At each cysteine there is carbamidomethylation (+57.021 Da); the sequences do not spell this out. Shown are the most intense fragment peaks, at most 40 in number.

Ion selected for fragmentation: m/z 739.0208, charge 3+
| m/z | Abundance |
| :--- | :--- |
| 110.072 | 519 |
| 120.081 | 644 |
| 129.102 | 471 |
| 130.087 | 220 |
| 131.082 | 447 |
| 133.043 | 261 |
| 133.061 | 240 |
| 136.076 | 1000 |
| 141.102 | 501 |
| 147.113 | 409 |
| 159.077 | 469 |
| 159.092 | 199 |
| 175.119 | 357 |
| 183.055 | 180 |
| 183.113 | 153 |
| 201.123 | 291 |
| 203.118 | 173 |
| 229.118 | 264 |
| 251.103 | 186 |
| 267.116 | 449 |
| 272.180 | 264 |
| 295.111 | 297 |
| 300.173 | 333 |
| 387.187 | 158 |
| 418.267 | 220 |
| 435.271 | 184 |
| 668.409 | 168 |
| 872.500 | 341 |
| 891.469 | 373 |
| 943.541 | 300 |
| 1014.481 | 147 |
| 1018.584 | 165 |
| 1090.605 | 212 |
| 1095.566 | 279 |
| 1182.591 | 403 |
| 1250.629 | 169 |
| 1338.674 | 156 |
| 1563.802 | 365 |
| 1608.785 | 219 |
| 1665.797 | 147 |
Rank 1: SAIDYGPSSSCFAGFHLTGIK - secure
Chemical formula: C99H147N25O31S
Peptide ends: one end was not made by the enzyme
Residues whose order the peaks leave open: S1-A2, I3-D4, P7-S10, G14-F15, H16-L17, T18-I20
Matched peaks: [(136.076, "Y immonium"), (120.081, "F immonium"), (110.072, "H immonium"), (129.102, "y1-H2O+"), (159.077, "b2+"), (131.082, "a2+"), (147.113, "y1+"), (872.500, "y8+"), (943.541, "y9+"), (201.123, "y4-NH3++"), (229.118, "internal ID"), (133.043, "C(cam) immonium"), (418.267, "y4+"), (130.087, "y1-NH3+"), (1608.785, "y15+"), (1090.605, "y10+"), (1250.629, "y11+"), (668.409, "y6+"), (387.187, "b4+"), (1665.797, "y16+")]

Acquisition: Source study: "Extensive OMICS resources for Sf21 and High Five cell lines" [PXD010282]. Species listed for the study: Spodoptera frugiperda and Trichoplusia ni. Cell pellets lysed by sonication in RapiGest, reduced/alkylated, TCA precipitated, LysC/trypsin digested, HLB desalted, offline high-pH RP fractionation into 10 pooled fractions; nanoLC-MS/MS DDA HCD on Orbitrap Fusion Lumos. Conditions of this sample: strain: Sf21; material: cells; extract: tryptic peptides, high pH reversed-phase prefractionated; method: MaxQuant Andromeda peak list, HCD FTMS. Proteolysis: trypsin. These are deconvoluted peaks, so an ion of higher charge, the precursor included, can appear at its 1+ m/z.